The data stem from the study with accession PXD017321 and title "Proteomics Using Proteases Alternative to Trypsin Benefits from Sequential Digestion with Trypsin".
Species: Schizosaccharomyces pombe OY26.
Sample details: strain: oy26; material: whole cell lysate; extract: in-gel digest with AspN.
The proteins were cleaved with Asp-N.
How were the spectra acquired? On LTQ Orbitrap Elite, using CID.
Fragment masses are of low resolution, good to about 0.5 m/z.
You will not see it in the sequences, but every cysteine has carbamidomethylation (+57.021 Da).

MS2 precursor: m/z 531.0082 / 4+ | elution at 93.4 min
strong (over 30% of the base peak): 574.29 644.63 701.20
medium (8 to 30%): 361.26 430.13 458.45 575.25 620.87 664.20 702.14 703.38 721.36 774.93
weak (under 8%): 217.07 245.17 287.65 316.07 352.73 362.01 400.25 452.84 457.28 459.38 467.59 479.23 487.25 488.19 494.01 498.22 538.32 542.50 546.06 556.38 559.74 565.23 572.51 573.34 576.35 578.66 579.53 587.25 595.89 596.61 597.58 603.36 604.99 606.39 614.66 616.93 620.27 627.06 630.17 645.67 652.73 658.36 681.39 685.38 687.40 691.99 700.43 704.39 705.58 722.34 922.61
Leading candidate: DEAYFKIHGEPLFSSHML - confident
Elemental formula: C98H141N23O28S
Monoisotopic mass: 2120.0037 Da
Share of listed intensity explained: 61%
Protein match: Fructose-bisphosphate aldolase (fba1, P36580)
Observed mass: 2120.004 Da
Residues the ladder does not order: D1-A3, Y4-E10, S15-M17
Interpreted peaks: b12++ (701.20) | b11++ (644.63) | y5+ (574.29) | y6++ (361.26) | b17+++ (664.20) | y6+ (721.36) | y6-H2O+ (703.38) | y5+ iso1 (575.25) | b11+++ (430.13) | y4+ (487.25) | y6+ iso1 (722.34) | y6-H2O+ iso1 (704.39) | b10++ (595.89) | y5++ (287.65) | b3+ (316.07) | y4+ iso1 (488.19)